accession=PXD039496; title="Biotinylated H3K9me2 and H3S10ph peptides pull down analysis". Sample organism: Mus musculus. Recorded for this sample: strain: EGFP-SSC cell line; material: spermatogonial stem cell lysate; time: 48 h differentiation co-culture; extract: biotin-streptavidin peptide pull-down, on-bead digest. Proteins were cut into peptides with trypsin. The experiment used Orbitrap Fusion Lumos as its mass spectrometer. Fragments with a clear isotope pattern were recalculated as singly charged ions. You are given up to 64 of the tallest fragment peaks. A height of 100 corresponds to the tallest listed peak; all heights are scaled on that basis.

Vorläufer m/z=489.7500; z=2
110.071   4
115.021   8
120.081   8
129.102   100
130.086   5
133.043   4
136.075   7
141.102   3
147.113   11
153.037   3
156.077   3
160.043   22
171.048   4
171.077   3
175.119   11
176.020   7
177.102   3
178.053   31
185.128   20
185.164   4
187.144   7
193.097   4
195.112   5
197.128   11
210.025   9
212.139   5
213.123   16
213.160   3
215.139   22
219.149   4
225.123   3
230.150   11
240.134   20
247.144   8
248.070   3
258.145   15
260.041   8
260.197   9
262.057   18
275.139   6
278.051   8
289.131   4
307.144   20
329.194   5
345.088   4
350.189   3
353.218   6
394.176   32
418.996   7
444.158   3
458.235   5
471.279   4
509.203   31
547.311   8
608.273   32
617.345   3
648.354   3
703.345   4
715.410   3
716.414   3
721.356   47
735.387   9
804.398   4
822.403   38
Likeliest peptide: (+57.02)-VTLVDSC(+57.02)K
ID confidence: 0.80
Neutral mass: 977.485 Da
Assigned peaks: a(1)+ (129.102) | y(1)-NH3+ (130.086) | imm C(cam) (133.043) | y(1)+ (147.113) | int LV-CO (185.164) | int TL-CO (187.144) | int TL-H2O (197.128) | int LV (213.160) | int TL (215.139) | a(2)+ (230.150) | b(2)-H2O+ (240.134) | int SC(+57.02) (248.070) | b(2)+ (258.145) | y(2)-H2O+ (289.131) | y(2)+ (307.144) | b(3)-H2O+ (353.218) | y(3)+ (394.176) | y(4)+ (509.203) | y(5)+ (608.273) | y(6)-H2O+ (703.345) | y(6)+ (721.356) | y(7)-H2O+ (804.398) | y(7)+ (822.403)